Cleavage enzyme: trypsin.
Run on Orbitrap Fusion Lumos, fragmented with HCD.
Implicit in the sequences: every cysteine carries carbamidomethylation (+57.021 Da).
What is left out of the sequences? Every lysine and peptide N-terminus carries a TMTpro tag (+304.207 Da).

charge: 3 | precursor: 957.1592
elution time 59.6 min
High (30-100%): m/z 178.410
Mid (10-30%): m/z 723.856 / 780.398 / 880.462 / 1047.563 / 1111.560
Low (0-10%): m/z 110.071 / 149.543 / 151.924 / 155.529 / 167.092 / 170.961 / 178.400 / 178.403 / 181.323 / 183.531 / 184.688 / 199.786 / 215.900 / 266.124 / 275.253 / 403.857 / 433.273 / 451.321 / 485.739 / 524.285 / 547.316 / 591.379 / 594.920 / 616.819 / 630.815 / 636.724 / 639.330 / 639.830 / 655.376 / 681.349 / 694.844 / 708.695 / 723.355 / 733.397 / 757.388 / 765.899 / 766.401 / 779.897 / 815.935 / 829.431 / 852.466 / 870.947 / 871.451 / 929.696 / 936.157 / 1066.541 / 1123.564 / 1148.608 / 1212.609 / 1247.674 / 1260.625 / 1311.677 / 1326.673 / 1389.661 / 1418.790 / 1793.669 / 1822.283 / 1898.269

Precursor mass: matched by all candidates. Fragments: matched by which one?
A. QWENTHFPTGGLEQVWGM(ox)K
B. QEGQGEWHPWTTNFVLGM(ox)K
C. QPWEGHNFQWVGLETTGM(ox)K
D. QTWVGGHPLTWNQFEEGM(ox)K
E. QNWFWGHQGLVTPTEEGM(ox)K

Choose E, QNWFWGHQGLVTPTEEGM(ox)K.

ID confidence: 99%
Ions assigned: 110.071 -> H immonium, 433.273 -> b1, 451.321 -> y1, 547.316 -> b2, 591.379 -> y3-CH4SO, 630.815 -> b7²⁺, 655.376 -> y3, 694.844 -> b8²⁺, 723.355 -> b9²⁺, 733.397 -> b3, 766.401 -> y4-H2O, 779.897 -> b10²⁺, 780.398 -> b10²⁺ iso1, 829.431 -> b11²⁺, 852.466 -> a4, 870.947 -> b12-H2O²⁺, 871.451 -> b12-H2O²⁺ iso1, 880.462 -> b4, 1047.563 -> y7-CH4SO, 1066.541 -> b5, 1111.560 -> y7, 1123.564 -> b6, 1148.608 -> y8-CH4SO, 1212.609 -> y8, 1247.674 -> y9-CH4SO, 1260.625 -> b7, 1311.677 -> y9